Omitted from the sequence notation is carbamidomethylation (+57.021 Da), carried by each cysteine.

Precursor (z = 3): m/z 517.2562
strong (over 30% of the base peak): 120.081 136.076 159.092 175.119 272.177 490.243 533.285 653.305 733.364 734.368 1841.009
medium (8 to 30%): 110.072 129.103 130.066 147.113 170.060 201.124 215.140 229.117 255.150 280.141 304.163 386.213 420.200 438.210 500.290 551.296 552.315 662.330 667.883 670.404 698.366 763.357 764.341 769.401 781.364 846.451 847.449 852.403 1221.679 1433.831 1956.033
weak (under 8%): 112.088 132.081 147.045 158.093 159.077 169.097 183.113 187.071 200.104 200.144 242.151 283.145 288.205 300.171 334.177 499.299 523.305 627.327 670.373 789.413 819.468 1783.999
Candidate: AAHGTLFAQYWER
Match probability: 0.99
Other possibilities: none found
Elemental formula: C72H100N20O19
Monoisotopic mass: 1548.7474 Da
Explained intensity: 55%
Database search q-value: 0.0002
Neutral mass: 1548.747 Da
Annotated peaks: 175.119 is y1, 304.163 is y2, 490.243 is y3, 653.305 is y4, 781.364 is y5, 852.403 is y6, 280.141 is b3, 438.210 is b5, 551.296 is b6, 698.366 is b7, 769.401 is b8, 158.093 is y1-NH3, 763.357 is y5-H2O, 764.341 is y5-NH3, 420.200 is b5-H2O, 533.285 is b6-H2O, 670.373 is a7, 159.077 is internal GT, 200.104 is internal AQ, 215.140 is internal TL, 110.072 is imm(H), 112.088 is imm(R-NH3), 120.081 is imm(F), 136.076 is imm(Y), 159.092 is imm(W)

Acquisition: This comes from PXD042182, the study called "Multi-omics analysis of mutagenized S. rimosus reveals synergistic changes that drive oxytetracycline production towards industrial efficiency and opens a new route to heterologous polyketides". This sample is of Streptomyces rimosus subsp. rimosus origin. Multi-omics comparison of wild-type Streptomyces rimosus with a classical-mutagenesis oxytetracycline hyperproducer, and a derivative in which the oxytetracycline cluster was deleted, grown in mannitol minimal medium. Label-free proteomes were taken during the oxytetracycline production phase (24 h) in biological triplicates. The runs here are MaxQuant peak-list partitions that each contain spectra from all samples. Recorded for this sample: material: cells. Proteolytic enzyme: trypsin. Instrument used: Q Exactive HF. Note that fragments of known charge are reported as if singly charged.